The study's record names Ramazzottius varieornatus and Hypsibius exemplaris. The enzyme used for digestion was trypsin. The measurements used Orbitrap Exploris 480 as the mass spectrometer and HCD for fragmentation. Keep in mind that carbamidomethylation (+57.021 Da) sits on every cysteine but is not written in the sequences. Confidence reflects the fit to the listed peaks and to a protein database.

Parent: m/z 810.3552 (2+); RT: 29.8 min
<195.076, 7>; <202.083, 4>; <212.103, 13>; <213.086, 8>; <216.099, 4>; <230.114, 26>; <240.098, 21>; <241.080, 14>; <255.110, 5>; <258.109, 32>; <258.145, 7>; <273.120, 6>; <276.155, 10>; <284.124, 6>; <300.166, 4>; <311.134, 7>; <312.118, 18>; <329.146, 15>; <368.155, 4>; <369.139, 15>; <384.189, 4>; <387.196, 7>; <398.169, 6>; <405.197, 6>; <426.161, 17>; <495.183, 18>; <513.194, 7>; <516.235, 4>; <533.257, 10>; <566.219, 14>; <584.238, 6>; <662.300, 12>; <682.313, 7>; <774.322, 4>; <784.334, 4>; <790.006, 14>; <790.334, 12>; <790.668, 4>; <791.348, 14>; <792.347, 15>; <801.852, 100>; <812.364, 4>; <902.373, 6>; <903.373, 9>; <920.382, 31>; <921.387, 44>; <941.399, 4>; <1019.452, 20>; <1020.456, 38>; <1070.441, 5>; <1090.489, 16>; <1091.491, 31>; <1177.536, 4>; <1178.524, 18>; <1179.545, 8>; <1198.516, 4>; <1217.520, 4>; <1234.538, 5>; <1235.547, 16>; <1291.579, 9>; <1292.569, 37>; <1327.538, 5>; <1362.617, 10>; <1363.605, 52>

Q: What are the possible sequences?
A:
1. QEAGGSAVEEEQEEK (confidence 99%)

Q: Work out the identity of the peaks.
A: y2 = 276.155 | y3 = 405.197 | y4 = 533.257 | y5 = 662.300 | y6 = 791.348 | y7 = 920.382 | y8 = 1019.452 | y9 = 1090.489 | y10 = 1177.536 | y11 = 1234.538 | y12 = 1291.579 | y13 = 1362.617 | b2 = 258.109 | b3 = 329.146 | y2-H2O = 258.145 | y4-NH3 = 516.235 | y6-NH3 = 774.322 | y7-H2O = 902.373 | y7-NH3 = 903.373 | y11-NH3 = 1217.520 | b2-H2O = 240.098 | b2-NH3 = 241.080 | b3-H2O = 311.134 | b3-NH3 = 312.118 | b4-H2O = 368.155 | b4-NH3 = 369.139 | b5-NH3 = 426.161 | b6-NH3 = 513.194 | b7-NH3 = 584.238 | b8-H2O = 682.313 | b10-NH3 = 941.399 | b11-NH3 = 1070.441 | b13-NH3 = 1327.538 | a2 = 230.114 | precursor-NH3 2+ = 801.852 | internal GGS = 202.083 | internal GSA = 216.099 | internal AGGS = 273.120

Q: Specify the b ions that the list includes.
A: b2 and b3.

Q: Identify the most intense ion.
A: m/z 801.852 corresponds to precursor-NH3 2+, i.e. the whole peptide after loss of ammonia.